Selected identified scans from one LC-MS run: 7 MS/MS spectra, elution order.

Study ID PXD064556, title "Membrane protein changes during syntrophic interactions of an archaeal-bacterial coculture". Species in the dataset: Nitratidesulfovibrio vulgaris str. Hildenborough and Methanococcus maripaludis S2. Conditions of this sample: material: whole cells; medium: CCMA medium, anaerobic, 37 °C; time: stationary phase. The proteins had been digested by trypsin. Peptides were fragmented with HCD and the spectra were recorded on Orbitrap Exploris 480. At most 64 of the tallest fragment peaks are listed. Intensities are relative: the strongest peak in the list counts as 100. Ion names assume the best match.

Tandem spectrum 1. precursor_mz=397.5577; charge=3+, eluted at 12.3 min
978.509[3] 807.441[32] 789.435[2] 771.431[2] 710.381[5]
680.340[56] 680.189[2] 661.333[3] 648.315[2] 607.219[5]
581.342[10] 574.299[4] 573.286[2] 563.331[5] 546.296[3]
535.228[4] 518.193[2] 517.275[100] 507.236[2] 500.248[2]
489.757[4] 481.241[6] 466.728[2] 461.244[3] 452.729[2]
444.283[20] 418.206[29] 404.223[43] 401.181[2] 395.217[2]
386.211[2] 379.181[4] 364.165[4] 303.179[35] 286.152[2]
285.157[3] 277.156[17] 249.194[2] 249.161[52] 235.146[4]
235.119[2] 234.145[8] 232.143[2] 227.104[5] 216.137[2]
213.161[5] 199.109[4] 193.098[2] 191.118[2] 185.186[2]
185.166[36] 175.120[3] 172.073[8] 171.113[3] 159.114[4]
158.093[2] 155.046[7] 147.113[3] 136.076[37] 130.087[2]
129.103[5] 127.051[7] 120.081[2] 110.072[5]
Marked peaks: 147.113 -> y(1)+; 234.145 -> y(2)+; 444.283 -> y(4)+; 581.342 -> y(5)+; 710.381 -> y(6)+; 807.441 -> y(7)+; 404.223 -> y(7)++; 461.244 -> y(8)++; 978.509 -> y(9)+; 489.757 -> y(9)++; 546.296 -> y(10)++; 213.161 -> b(2)+; 129.103 -> y(1)-H2O+; 130.087 -> y(1)-NH3+; 216.137 -> y(2)-H2O+; 563.331 -> y(5)-H2O+; 789.435 -> y(7)-H2O+; 395.217 -> y(7)-H2O++; 452.729 -> y(8)-NH3++; 481.241 -> y(9)-NH3++; 185.166 -> a(2)+; 285.157 -> internal-IGN; 364.165 -> internal-PEH; 574.299 -> internal-PEHPL; 661.333 -> internal-PEHPLS; 110.072 -> imm(H)
Match: VIGNPEHPLSK (99%)
Modifications: none
Error: +4.8 ppm
Order taken from the database: P8-L9
Likely also present: IYVDAGR [z=2] - 175.120 -> y(1)+; 232.143 -> y(2)+; 277.156 -> b(2)+; 303.179 -> y(3)+; 418.206 -> y(4)+; 517.275 -> y(5)+; 680.340 -> y(6)+

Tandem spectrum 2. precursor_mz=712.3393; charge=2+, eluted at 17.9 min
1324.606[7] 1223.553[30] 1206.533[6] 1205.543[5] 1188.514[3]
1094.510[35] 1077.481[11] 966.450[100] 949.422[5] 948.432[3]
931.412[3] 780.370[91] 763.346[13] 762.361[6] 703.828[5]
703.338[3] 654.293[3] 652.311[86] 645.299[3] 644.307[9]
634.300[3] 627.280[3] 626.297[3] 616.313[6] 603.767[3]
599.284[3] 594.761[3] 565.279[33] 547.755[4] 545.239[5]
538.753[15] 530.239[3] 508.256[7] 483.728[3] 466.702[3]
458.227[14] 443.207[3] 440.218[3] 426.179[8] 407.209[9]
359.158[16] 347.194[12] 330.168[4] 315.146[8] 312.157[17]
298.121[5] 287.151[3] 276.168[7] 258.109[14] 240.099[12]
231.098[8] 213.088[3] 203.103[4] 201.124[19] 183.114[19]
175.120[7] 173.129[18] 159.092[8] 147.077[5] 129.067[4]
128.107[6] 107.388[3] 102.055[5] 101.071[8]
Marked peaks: 175.120 -> y(1)+; 276.168 -> y(2)+; 407.209 -> y(3)+; 508.256 -> y(4)+; 565.279 -> y(5)+; 652.311 -> y(6)+; 780.370 -> y(7)+; 966.450 -> y(8)+; 483.728 -> y(8)++; 1094.510 -> y(9)+; 547.755 -> y(9)++; 1223.553 -> y(10)+; 1324.606 -> y(11)+; 201.124 -> b(2)+; 330.168 -> b(3)+; 458.227 -> b(4)+; 644.307 -> b(5)+; 634.300 -> y(6)-H2O+; 762.361 -> y(7)-H2O+; 763.346 -> y(7)-NH3+; 948.432 -> y(8)-H2O+; 949.422 -> y(8)-NH3+; 1077.481 -> y(9)-NH3+; 538.753 -> y(9)-H2O++; 1205.543 -> y(10)-H2O+; 1206.533 -> y(10)-NH3+; 603.767 -> y(10)-NH3++; 654.293 -> y(11)-NH3++; 183.114 -> b(2)-H2O+; 312.157 -> b(3)-H2O+; 440.218 -> b(4)-H2O+; 626.297 -> b(5)-H2O+; 627.280 -> b(5)-NH3+; 173.129 -> a(2)+; 616.313 -> a(5)+; 703.338 -> p-H2O++; 703.828 -> p-NH3++; 203.103 -> internal-TE-CO; 213.088 -> internal-TE-H2O; 231.098 -> internal-TE; 240.099 -> internal-EQ-H2O; 258.109 -> internal-EQ; 287.151 -> internal-QW-CO; 315.146 -> internal-QW; 359.158 -> internal-TEQ; 443.207 -> internal-QWQ; 530.239 -> internal-QWQS; 545.239 -> internal-TEQW; 101.071 -> imm(Q); 102.055 -> imm(E); 159.092 -> imm(W)
Match: VTEQWQSGTMTR (99%)
Modifications: none
Error: +5.5 ppm
Order taken from the database: none

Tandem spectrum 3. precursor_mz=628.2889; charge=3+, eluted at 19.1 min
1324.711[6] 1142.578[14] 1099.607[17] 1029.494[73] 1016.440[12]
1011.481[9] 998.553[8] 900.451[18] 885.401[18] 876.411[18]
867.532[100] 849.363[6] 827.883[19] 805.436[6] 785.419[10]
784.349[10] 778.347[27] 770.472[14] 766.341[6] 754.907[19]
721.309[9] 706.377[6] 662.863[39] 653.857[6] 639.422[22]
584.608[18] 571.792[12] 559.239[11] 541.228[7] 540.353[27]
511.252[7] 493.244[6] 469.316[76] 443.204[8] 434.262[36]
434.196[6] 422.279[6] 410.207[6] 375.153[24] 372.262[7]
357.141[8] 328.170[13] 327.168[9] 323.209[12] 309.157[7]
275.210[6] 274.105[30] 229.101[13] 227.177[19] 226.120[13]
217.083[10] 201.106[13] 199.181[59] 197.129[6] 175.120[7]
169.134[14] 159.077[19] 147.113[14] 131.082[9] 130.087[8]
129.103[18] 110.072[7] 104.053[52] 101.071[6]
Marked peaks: 147.113 -> y(1)+; 778.347 -> y(13)++; 827.883 -> y(14)++; 876.411 -> y(15)++; 584.608 -> y(15)+++; 229.101 -> b(2)+; 328.170 -> b(3)+; 129.103 -> y(1)-H2O+; 130.087 -> y(1)-NH3+; 201.106 -> a(2)+; 101.071 -> imm(Q); 104.053 -> imm(M)
Match: MPVNSTFMDRNDAEQK (90%)
Modifications: none
Error: +5.3 ppm
Order taken from the database: N4-Q15
Likely also present: TGDTPSPQTMPMVAPPKK [z=3] - 159.077 -> b(2)+; 274.105 -> b(3)+; 275.210 -> y(2)+; 372.262 -> y(3)+; 375.153 -> b(4)+; 469.316 -> y(4)+; 540.353 -> y(5)+; 559.239 -> b(6)+; 639.422 -> y(6)+; 784.349 -> b(8)+; 885.401 -> b(9)+; 998.553 -> y(9)+; 1016.440 -> b(10)+; 1099.607 -> y(10)+; 1324.711 -> y(12)+

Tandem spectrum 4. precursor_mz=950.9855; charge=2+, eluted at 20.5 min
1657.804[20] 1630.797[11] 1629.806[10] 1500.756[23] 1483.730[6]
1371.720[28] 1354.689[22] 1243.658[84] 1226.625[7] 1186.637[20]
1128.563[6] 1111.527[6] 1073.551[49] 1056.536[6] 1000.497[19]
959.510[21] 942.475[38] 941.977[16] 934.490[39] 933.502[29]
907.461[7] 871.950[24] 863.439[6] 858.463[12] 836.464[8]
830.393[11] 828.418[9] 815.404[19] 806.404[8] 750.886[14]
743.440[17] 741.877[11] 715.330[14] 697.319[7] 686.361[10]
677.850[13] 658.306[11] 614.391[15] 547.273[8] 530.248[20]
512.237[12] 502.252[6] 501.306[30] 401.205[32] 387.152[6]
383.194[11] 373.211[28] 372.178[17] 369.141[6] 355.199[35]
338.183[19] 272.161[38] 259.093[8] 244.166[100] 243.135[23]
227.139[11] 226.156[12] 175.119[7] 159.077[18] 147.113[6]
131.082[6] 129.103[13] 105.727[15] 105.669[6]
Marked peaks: 147.113 -> y(1)+; 244.166 -> y(2)+; 373.211 -> y(3)+; 501.306 -> y(4)+; 614.391 -> y(5)+; 743.440 -> y(6)+; 858.463 -> y(7)+; 959.510 -> y(8)+; 1073.551 -> y(9)+; 1186.637 -> y(10)+; 1243.658 -> y(11)+; 1371.720 -> y(12)+; 686.361 -> y(12)++; 1500.756 -> y(13)+; 750.886 -> y(13)++; 1629.806 -> y(14)+; 815.404 -> y(14)++; 871.950 -> y(15)++; 907.461 -> y(16)++; 159.077 -> b(2)+; 272.161 -> b(3)+; 401.205 -> b(4)+; 530.248 -> b(5)+; 658.306 -> b(6)+; 715.330 -> b(7)+; 828.418 -> b(8)+; 1657.804 -> b(15)+; 129.103 -> y(1)-H2O+; 226.156 -> y(2)-H2O+; 227.139 -> y(2)-NH3+; 355.199 -> y(3)-H2O+; 1056.536 -> y(9)-NH3+; 1226.625 -> y(11)-NH3+; 1354.689 -> y(12)-NH3+; 677.850 -> y(12)-NH3++; 1483.730 -> y(13)-NH3+; 741.877 -> y(13)-H2O++; 806.404 -> y(14)-H2O++; 863.439 -> y(15)-NH3++; 383.194 -> b(4)-H2O+; 512.237 -> b(5)-H2O+; 697.319 -> b(7)-H2O+; 131.082 -> a(2)+; 502.252 -> a(5)+; 941.977 -> p-H2O++; 942.475 -> p-NH3++; 243.135 -> internal-LE; 259.093 -> internal-EE; 369.141 -> internal-EEQ-H2O; 372.178 -> internal-LEE; 387.152 -> internal-EEQ; 1630.797 -> y(14)+ isotope
Match: SALEEQGLNTDEIKEPK (99%)
Modifications: none
Error: +7.3 ppm
Order taken from the database: none

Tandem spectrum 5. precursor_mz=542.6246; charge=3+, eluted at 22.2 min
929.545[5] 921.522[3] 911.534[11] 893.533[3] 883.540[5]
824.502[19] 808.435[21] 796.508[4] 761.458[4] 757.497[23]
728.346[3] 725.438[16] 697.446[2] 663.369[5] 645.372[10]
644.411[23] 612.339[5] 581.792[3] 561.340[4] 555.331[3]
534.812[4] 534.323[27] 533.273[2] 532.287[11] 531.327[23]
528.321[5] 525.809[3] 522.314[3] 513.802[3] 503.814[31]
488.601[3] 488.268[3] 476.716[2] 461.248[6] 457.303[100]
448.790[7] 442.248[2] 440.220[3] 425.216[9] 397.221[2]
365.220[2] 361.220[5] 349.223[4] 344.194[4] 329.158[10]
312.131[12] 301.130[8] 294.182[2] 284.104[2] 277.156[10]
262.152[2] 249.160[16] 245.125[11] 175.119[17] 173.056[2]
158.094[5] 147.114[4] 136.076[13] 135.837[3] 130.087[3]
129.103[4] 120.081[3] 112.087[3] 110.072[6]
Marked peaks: 147.114 -> y(1)+; 294.182 -> y(2)+; 365.220 -> y(3)+; 561.340 -> y(5)+; 761.458 -> y(7)+; 663.369 -> y(12)++; 488.268 -> y(13)+++; 301.130 -> b(2)+; 329.158 -> b(5)++; 728.346 -> b(6)+; 476.716 -> b(8)++; 581.792 -> b(10)++; 129.103 -> y(1)-H2O+; 130.087 -> y(1)-NH3+; 277.156 -> y(2)-NH3+; 110.072 -> imm(H); 120.081 -> imm(F); 136.076 -> imm(Y); 488.601 -> y(13)+++ isotope
Match: YHINEAHSLPVAFK (90%)
Modifications: none
Error: +9.7 ppm
Order taken from the database: I3-E5
Likely also present: GDRLLGIVSR [z=2] - 173.056 -> b(2)+; 175.119 -> y(1)+; 262.152 -> y(2)+; 361.220 -> y(3)+; 531.327 -> y(5)+; 644.411 -> y(6)+; 725.438 -> b(7)+; 757.497 -> y(7)+; 824.502 -> b(8)+; 911.534 -> b(9)+

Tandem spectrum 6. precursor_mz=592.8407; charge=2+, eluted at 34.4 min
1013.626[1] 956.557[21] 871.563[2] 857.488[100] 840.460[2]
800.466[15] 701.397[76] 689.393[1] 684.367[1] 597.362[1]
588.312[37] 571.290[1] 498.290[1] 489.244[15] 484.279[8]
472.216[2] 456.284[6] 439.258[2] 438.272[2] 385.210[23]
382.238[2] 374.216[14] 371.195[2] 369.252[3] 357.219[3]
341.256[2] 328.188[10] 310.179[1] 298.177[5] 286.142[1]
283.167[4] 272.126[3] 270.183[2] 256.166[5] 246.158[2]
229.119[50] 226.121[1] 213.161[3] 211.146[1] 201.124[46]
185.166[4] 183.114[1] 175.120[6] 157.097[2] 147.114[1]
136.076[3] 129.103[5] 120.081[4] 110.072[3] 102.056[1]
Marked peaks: 175.120 -> y(1)+; 246.158 -> y(2)+; 374.216 -> y(3)+; 489.244 -> y(4)+; 588.312 -> y(5)+; 701.397 -> y(6)+; 800.466 -> y(7)+; 857.488 -> y(8)+; 956.557 -> y(9)+; 229.119 -> b(2)+; 328.188 -> b(3)+; 385.210 -> b(4)+; 484.279 -> b(5)+; 597.362 -> b(6)+; 472.216 -> y(4)-NH3+; 571.290 -> y(5)-NH3+; 684.367 -> y(6)-NH3+; 840.460 -> y(8)-NH3+; 310.179 -> b(3)-H2O+; 201.124 -> a(2)+; 456.284 -> a(5)+; 129.103 -> internal-VG-CO; 157.097 -> internal-VG; 185.166 -> internal-LV-CO; 213.161 -> internal-LV; 256.166 -> internal-VGV; 270.183 -> internal-LVG; 369.252 -> internal-LVGV
Match: DLVGVIVDQAR (99%)
Modifications: none
Error: +9.1 ppm
Order taken from the database: D1-L2

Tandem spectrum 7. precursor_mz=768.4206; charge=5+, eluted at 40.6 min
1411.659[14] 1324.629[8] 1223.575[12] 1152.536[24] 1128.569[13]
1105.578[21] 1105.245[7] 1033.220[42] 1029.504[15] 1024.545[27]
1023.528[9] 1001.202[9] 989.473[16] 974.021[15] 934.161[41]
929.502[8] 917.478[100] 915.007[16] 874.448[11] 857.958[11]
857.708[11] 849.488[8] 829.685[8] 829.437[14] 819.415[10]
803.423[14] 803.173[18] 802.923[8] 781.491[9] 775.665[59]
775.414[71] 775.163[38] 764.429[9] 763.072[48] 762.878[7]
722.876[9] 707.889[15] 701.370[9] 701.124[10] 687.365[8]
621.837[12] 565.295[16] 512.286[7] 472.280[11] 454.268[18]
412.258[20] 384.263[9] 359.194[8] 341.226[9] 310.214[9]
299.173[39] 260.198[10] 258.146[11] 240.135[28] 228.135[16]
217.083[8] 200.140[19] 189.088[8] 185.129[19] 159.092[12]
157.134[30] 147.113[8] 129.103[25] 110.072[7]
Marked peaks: 147.113 -> y(1)+; 1029.504 -> y(10)+; 1128.569 -> y(11)+; 934.161 -> y(26)+++; 1033.220 -> y(29)+++; 1105.245 -> y(31)+++; 185.129 -> b(2)+; 299.173 -> b(3)+; 412.258 -> b(4)+; 129.103 -> y(1)-H2O+; 258.146 -> y(2)-H2O+; 157.134 -> a(2)+; 384.263 -> a(4)+; 110.072 -> imm(H); 159.092 -> imm(W); 1105.578 -> y(31)+++ isotope
Match: ALNLLSEPSLPAHFVRPPSGDLVWIVDDAAARGPEK (90%)
Modifications: none
Error: +11.8 ppm
Order taken from the database: A1-L2, S6-E7, P8-L10, P11-I25, D27-E35
Likely also present: EKTLPVILSTAYDSFQHDLK [z=3] - 260.198 -> y(2)+; 359.194 -> b(3)+; 472.280 -> b(4)+; 512.286 -> y(4)+; 781.491 -> b(7)+; 874.448 -> y(7)+; 989.473 -> y(8)+; 1152.536 -> y(9)+; 1223.575 -> y(10)+; 1324.629 -> y(11)+; 1411.659 -> y(12)+